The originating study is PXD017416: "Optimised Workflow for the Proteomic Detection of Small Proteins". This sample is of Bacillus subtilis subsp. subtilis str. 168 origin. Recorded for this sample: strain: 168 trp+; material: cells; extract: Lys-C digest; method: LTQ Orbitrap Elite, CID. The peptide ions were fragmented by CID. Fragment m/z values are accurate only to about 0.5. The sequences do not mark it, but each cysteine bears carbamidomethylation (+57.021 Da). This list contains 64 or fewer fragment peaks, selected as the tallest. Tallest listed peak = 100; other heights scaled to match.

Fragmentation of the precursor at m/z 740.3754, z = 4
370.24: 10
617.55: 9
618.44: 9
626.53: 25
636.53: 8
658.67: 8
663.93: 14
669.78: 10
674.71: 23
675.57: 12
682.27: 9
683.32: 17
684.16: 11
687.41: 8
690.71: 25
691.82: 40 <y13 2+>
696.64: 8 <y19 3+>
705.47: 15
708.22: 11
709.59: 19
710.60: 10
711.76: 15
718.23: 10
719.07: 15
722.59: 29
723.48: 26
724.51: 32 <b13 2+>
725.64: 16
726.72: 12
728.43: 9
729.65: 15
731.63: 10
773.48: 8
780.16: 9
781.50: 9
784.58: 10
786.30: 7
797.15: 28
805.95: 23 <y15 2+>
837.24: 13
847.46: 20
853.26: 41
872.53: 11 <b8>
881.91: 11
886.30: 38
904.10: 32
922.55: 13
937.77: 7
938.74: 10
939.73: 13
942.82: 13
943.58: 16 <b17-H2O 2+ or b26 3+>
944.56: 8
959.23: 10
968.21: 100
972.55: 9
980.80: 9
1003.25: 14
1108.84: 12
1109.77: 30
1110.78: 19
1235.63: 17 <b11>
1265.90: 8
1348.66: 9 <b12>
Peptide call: SLEEGQEVSFEIVEGNRGPQASNVVK[Carbamyl]L 40% / anything else 60%